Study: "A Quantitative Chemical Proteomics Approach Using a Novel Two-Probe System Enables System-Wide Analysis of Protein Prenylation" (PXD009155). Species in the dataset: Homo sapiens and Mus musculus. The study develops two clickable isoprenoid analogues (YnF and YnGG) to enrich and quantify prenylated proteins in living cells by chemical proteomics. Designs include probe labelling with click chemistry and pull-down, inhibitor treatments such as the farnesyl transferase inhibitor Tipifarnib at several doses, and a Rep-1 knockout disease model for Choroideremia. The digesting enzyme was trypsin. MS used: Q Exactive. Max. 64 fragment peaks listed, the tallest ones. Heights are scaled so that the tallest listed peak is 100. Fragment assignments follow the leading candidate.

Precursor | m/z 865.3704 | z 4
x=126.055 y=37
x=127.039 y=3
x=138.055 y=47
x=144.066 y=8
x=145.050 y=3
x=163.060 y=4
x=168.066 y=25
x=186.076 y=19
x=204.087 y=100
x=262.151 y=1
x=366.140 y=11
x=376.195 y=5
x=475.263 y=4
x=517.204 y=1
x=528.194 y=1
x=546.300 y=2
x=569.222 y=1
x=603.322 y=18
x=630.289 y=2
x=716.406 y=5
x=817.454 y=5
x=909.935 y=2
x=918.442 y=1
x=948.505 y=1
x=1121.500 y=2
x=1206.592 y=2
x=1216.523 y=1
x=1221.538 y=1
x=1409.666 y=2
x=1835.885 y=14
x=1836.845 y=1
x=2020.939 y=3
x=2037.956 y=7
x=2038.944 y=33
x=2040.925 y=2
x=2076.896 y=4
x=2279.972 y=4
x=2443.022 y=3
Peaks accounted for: 138.055 HexNAc fragment; 144.066 HexNAc fragment; 168.066 HexNAc-2H2O; 186.076 HexNAc-H2O; 204.087 HexNAc; 262.151 y2+; 366.140 HexHexNAc; 376.195 y3+; 475.263 y4+; 517.204 b4+; 528.194 Hex2HexNAc; 546.300 y5+; 603.322 y6+; 630.289 b5+; 716.406 y7+; 817.454 y8+; 918.442 Y0++; 1206.592 y12+; 1216.523 b11-NH3+; 1835.885 Y0+; 2038.944 Y1+
Top candidate: WTNDLGSN[+1622.5816]MTIGAVNSR, probable
Modifications: an N-glycan of composition HexNAc4Hex5 on N8
Matched intensity: 79%
Cleavages seen: 9 of 16
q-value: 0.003
Species: Gallus gallus
Precursor neutral mass: 3457.452 Da
Order taken from the database: W1-D4, G6-M9, S16-R17